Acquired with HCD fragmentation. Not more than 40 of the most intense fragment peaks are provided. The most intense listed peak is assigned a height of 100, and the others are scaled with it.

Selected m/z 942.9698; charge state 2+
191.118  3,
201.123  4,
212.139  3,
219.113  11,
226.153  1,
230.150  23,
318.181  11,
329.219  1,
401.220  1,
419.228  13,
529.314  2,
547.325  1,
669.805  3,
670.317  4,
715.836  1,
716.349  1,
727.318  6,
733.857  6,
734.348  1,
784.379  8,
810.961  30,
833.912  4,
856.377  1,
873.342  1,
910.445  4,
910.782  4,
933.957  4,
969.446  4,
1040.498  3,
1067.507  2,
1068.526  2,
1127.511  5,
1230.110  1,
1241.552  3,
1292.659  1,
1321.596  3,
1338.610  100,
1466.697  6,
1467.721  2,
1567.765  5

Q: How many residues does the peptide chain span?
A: The peptide is 17 residues long.

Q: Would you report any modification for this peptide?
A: Yes, modified as follows: carbamidomethylation on C13.

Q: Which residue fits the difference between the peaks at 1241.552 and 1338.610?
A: Delta = 97.058; match: proline (P) (residue mass 97.053).

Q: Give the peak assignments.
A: {"y12": 1338.610, "internal-TK": 230.150, "b4": 419.228, "b2": 219.113, "b3": 318.181, "y14(2+)": 784.379, "y13(2+)": 733.857, "y13": 1466.697, "y6": 727.318, "y14": 1567.765, "y10": 1127.511, "y15(2+)": 833.912, "precursor-H2O(2+)": 933.957, "internal-VT": 201.123, "y8": 969.446, "a2": 191.118, "y12(2+)": 669.805, "y11": 1241.552, "y12-NH3": 1321.596, "internal-TK-H2O": 212.139, "b5-H2O": 529.314, "b4-H2O": 401.220, "internal-VTK": 329.219, "b5": 547.325, "internal-KP": 226.153}

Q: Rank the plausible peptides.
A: AFVTKPNSALESC[Carbamidomethyl]SFAR (0.99)

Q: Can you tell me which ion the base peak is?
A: What appears at m/z 1338.610 is y12, namely the last 12 residues (PNSALESCSFAR), charge 1+.